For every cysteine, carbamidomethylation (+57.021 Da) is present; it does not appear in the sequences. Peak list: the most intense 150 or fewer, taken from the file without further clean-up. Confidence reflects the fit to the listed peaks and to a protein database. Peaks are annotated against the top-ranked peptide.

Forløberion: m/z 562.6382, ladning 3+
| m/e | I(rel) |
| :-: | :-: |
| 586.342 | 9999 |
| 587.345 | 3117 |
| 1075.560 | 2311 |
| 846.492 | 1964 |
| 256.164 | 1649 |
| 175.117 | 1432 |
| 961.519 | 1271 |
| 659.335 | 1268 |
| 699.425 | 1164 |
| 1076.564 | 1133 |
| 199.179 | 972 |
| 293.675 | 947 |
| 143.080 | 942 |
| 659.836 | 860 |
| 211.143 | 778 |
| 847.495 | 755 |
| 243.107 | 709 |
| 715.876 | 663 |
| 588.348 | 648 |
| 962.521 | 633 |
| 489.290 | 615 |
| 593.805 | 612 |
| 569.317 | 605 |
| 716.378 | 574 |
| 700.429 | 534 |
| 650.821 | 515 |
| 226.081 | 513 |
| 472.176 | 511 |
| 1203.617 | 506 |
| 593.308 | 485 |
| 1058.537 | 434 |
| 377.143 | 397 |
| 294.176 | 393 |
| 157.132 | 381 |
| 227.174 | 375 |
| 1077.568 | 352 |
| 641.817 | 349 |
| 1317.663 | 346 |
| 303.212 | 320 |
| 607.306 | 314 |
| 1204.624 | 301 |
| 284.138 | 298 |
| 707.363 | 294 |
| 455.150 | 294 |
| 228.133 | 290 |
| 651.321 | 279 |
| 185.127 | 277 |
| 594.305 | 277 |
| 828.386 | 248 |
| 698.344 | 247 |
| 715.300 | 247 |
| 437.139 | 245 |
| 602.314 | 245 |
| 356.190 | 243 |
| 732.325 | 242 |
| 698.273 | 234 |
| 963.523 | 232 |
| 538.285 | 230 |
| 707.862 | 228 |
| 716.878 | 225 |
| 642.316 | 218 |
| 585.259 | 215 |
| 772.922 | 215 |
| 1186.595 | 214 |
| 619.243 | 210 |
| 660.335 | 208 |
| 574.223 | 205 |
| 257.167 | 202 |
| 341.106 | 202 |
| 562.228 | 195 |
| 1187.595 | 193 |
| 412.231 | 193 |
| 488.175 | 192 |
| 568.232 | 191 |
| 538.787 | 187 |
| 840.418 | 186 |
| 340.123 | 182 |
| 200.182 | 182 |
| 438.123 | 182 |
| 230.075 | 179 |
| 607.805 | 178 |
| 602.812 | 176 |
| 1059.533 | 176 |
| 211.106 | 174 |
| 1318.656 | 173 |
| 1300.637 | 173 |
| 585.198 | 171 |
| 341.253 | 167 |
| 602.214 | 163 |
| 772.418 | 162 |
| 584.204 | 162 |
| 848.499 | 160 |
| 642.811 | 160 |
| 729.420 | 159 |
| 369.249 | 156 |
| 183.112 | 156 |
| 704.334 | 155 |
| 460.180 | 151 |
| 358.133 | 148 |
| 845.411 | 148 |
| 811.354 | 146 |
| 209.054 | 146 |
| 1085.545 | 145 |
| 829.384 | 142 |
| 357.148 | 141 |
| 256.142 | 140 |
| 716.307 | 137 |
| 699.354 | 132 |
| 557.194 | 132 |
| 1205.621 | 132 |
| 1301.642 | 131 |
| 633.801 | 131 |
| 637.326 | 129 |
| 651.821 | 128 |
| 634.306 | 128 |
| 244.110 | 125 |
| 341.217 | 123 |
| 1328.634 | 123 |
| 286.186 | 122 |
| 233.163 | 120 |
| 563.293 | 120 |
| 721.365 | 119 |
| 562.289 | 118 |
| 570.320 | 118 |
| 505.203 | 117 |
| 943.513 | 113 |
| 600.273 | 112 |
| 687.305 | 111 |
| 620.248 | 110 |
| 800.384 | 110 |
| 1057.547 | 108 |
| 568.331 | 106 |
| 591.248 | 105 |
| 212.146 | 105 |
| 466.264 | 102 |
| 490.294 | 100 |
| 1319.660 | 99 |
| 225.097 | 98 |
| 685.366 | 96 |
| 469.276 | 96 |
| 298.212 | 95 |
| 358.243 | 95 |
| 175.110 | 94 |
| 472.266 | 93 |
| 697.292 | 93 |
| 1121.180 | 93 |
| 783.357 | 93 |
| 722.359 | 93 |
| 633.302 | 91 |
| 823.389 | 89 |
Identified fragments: y1 +R at 175.117, y2 +K at 303.212, y3 +W at 489.290, y4 +P at 586.342, y4^2+ at 293.675, y5 +I at 699.425, y6 +F at 846.492, y7 +D at 961.519, y8 +N at 1075.560, y8^2+ at 538.285, y9 +Q at 1203.617, y9^2+ at 602.314, y10 +N at 1317.663, y10^2+ at 659.335, y11^2+ +L at 715.876, y12^2+ +L at 772.418, b2 +AA at 143.080, b3 +L at 256.164, b4 +L at 369.249, b8 at 840.418, y2-17 at 286.186, y3-17 at 472.266, y4-18 at 568.331, y4-17 at 569.317, y7-18 at 943.513, y8-18 at 1057.547, y8-17 at 1058.537, y9-17 at 1186.595, y9-18^2+ at 593.308, y9-17^2+ at 593.805, y10-17 at 1300.637, y10-17^2+ at 650.821, y11-17^2+ at 707.363, b5-17 at 466.264, b8-17 at 823.389, a4 at 341.253, int AL-28 at 157.132, int AL at 185.127, int LL-28 at 199.179, int IP at 211.143, int LL at 227.174, int LN at 228.133, int ND at 230.075, int NQ at 243.107, int PW-28 at 256.142, int PW at 284.138, int ALL at 298.212, int LLN at 341.217, int LNQ at 356.190, int NQN at 357.148, int QND at 358.133, int NDF at 377.143, int PWK at 412.231, int LLNQ at 469.276, int NQND at 472.176, int QNDF at 505.203, int LL-28 iso1 at 200.182, int IP iso1 at 212.146, int NQ iso1 at 244.110, b3 iso1 at 257.167, y4^2+ iso1 at 294.176, y3 iso1 at 490.294, y8^2+ iso1 at 538.787, y4-17 iso1 at 570.320, y4 iso1 at 587.345, y4 iso2 at 588.348, y9-17^2+ iso1 at 594.305, y9^2+ iso1 at 602.812, y10-17^2+ iso1 at 651.321, y10-17^2+ iso2 at 651.821, y10^2+ iso1 at 659.836, y10^2+ iso2 at 660.335, y5 iso1 at 700.429, y11-17^2+ iso1 at 707.862, y11^2+ iso1 at 716.378, y11^2+ iso2 at 716.878, y12^2+ iso1 at 772.922, y6 iso1 at 847.495, y6 iso2 at 848.499, y7 iso1 at 962.521, y7 iso2 at 963.523, y8-17 iso1 at 1059.533, y8 iso1 at 1076.564, y8 iso2 at 1077.568, y9-17 iso1 at 1187.595, y9 iso1 at 1204.624, y9 iso2 at 1205.621, y10-17 iso1 at 1301.642, y10 iso1 at 1318.656, y10 iso2 at 1319.660
Best match: AALLNQNDFIPWKR, probability 99%
Modifications: none
Bonds covered: 12 of 13
Taxon: Flavobacterium johnsoniae
Precursor neutral mass: 1684.893 Da

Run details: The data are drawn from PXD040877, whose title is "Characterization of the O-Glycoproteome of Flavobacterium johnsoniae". The analysed material came from Flavobacterium johnsoniae UW101. Experimental condition: strain: UW101; material: soluble fraction; extract: SDS-PAGE gel bands, trypsin digest. Proteins were subjected to digestion with trypsin. Spectrometer: Orbitrap Fusion Lumos.